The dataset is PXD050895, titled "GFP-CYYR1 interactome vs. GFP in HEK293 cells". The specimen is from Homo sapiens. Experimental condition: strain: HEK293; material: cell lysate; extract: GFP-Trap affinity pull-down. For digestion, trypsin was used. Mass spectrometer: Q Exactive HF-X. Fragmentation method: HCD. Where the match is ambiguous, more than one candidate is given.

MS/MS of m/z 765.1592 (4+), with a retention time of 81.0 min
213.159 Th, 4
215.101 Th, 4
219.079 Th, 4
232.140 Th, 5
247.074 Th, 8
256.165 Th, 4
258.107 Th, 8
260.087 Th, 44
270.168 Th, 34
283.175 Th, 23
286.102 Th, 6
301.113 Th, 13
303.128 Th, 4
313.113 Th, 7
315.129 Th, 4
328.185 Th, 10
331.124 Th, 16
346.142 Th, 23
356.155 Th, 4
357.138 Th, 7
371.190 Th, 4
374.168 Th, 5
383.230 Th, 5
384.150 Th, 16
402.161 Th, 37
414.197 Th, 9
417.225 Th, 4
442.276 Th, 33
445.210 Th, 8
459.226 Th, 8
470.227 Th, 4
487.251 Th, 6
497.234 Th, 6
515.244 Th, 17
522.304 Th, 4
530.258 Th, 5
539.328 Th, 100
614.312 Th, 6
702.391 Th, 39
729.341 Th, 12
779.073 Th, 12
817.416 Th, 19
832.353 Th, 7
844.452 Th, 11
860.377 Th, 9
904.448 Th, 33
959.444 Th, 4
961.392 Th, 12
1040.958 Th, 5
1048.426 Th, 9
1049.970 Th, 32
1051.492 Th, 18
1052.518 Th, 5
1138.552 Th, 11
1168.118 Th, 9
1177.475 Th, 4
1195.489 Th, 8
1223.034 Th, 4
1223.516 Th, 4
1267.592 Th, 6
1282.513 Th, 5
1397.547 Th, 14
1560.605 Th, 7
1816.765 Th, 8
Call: DGQILPVPNVVVRDVACGANHTLVLDSQK - 60%
Labelled peaks: 301.11 (b3) | 414.20 (b4) | 459.23 (y4-18) | 779.07 (y22^3) | 844.45 (y24^3) | 1168.12 (y22^2)